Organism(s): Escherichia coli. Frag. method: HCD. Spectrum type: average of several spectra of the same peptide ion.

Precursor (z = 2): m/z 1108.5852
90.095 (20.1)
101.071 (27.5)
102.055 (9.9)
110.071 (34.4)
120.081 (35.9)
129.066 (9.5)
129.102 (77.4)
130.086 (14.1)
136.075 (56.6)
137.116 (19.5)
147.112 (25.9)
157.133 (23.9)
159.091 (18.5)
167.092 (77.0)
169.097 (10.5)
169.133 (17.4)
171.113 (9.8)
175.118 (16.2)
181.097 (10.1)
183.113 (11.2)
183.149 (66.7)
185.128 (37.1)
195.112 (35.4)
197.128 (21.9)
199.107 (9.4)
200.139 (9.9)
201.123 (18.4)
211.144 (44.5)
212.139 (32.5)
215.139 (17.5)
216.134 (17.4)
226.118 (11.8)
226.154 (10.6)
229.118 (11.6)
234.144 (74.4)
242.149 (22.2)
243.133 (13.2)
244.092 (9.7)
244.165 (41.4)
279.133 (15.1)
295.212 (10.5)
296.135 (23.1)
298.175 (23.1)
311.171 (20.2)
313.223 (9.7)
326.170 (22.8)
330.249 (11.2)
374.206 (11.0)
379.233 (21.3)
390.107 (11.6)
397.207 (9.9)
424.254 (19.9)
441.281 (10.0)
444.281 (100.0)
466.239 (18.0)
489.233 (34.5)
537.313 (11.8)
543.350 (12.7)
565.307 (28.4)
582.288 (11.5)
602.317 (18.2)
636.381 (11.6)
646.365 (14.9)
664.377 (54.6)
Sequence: KALQPIYDLLENC(+57.02)DVPISK
Assignment confidence: 90%
Other contenders: n/a
Mods: carbamidomethylation on C13 | Calculated mass: 2215.1559 Da | Intensity explained: 37% | Bonds covered: 7 of 18 | Taxon: Escherichia coli | Stretches of unproven order: K1-A2, P5-D14, P16-I17
Peaks accounted for:
90.095 (20.1) = n/a
101.071 (27.5) = immonium Q
102.055 (9.9) = immonium E
110.071 (34.4) = n/a
120.081 (35.9) = n/a
129.066 (9.5) = n/a
129.102 (77.4) = y1-H2O
130.086 (14.1) = y1-NH3
136.075 (56.6) = immonium Y
137.116 (19.5) = n/a
147.112 (25.9) = y1
157.133 (23.9) = n/a
159.091 (18.5) = n/a
167.092 (77.0) = n/a
169.097 (10.5) = n/a
169.133 (17.4) = n/a
171.113 (9.8) = n/a
175.118 (16.2) = n/a
181.097 (10.1) = n/a
183.113 (11.2) = b2-NH3
183.149 (66.7) = n/a
185.128 (37.1) = n/a
195.112 (35.4) = n/a
197.128 (21.9) = n/a
199.107 (9.4) = n/a
200.139 (9.9) = b2
201.123 (18.4) = n/a
211.144 (44.5) = n/a
212.139 (32.5) = n/a
215.139 (17.5) = n/a
216.134 (17.4) = y2-H2O
226.118 (11.8) = n/a
226.154 (10.6) = n/a
229.118 (11.6) = n/a
234.144 (74.4) = y2
242.149 (22.2) = n/a
243.133 (13.2) = n/a
244.092 (9.7) = n/a
244.165 (41.4) = n/a
279.133 (15.1) = n/a
295.212 (10.5) = b3-H2O
296.135 (23.1) = n/a
298.175 (23.1) = int PIS
311.171 (20.2) = n/a
313.223 (9.7) = b3
326.170 (22.8) = n/a
330.249 (11.2) = n/a
374.206 (11.0) = int PIY
379.233 (21.3) = n/a
390.107 (11.6) = int NC(+57.02)D
397.207 (9.9) = n/a
424.254 (19.9) = b4-NH3
441.281 (10.0) = b4
444.281 (100.0) = y4
466.239 (18.0) = n/a
489.233 (34.5) = int PIYD
537.313 (11.8) = n/a
543.350 (12.7) = y5
565.307 (28.4) = n/a
582.288 (11.5) = n/a
602.317 (18.2) = int PIYDL
636.381 (11.6) = n/a
646.365 (14.9) = n/a
664.377 (54.6) = n/a